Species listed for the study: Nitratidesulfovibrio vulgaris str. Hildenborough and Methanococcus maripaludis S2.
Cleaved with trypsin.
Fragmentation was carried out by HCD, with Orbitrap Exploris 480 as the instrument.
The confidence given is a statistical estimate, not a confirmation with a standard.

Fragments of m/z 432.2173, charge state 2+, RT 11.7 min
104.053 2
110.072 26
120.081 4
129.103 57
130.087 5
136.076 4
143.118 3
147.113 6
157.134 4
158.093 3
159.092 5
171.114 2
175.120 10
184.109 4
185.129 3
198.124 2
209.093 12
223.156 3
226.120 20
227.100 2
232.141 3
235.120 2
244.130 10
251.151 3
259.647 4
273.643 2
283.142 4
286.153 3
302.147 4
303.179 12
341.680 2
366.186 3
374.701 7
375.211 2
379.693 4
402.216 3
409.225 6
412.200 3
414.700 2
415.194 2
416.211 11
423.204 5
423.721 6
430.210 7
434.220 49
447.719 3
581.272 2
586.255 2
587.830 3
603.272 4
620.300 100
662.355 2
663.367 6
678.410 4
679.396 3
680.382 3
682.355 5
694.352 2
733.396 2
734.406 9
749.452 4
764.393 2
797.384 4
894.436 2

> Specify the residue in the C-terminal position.
The residue is arginine (R).

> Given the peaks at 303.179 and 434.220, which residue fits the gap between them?
The two peaks differ by 131.041; this matches methionine (M), residue mass 131.040.

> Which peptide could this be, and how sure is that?
DKWMAGR
Conf.: high, 99%

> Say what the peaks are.
y1 (175.120), y2 (232.141), y3 (303.179), y4 (434.220), y5 (620.300), y6^2+ (374.701), b2 (244.130), b3 (430.210), y1-NH3 (158.093), y3-NH3 (286.153), y4-H2O (416.211), y5-NH3 (603.272), y6-NH3^2+ (366.186), b2-H2O (226.120), b3-H2O (412.200), a3 (402.216), imm(M) (104.053), imm(W) (159.092)

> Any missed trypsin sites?
Missed cleavages: 1; C-terminal to K2.

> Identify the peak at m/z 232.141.
Peak at m/z 232.141, assigned y2: the last 2 residues (GR), charge 1+.